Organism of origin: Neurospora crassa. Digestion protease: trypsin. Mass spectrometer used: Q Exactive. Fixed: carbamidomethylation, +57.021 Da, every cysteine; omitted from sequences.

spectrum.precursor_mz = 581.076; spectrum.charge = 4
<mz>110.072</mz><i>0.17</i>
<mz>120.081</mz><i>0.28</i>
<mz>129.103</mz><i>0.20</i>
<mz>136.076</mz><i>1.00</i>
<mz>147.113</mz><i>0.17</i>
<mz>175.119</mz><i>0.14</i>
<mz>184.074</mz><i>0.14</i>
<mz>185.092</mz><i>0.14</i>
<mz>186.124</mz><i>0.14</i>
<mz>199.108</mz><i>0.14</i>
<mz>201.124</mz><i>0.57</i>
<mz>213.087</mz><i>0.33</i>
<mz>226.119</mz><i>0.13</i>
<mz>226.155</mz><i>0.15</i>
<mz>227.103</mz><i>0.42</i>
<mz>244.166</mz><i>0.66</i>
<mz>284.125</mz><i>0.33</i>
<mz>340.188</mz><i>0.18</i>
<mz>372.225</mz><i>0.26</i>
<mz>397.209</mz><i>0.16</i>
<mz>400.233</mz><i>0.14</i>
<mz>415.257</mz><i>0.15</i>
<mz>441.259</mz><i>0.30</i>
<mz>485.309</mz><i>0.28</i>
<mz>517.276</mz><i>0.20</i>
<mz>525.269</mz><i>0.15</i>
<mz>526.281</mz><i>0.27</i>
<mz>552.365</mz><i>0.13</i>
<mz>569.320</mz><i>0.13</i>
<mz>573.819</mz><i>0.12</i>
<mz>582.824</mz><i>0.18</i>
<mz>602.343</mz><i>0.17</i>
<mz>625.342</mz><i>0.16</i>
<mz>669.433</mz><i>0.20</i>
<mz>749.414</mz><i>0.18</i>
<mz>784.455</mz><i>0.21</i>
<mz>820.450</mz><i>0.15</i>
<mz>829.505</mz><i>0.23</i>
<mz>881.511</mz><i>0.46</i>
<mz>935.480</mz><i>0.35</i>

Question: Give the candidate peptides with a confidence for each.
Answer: RKDPQPELSIYLPDAIIGAPK 99%

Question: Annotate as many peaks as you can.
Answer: [(136.076, "imm Y"), (244.166, "y(2)"), (201.124, "internal LS"), (881.511, "y(9)"), (227.103, "internal PE"), (284.125, "internal PDA"), (213.087, "internal DP"), (441.259, "y(9)²⁺"), (485.309, "y(5)"), (526.281, "b(9)²⁺"), (372.225, "y(4)"), (784.455, "y(8)"), (129.103, "y(1)-H2O"), (669.433, "y(7)"), (517.276, "b(9)-H2O²⁺"), (340.188, "internal PEL"), (582.824, "b(10)²⁺"), (147.113, "y(1)"), (397.209, "internal LPDA"), (625.342, "b(5)"), (226.155, "y(2)-H2O"), (185.092, "internal DP-CO"), (400.233, "b(3)"), (199.108, "internal PE-CO"), (226.119, "internal PQ"), (573.819, "b(10)-H2O²⁺")]

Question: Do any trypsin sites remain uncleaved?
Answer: Yes: after R1 and K2 (2 in all).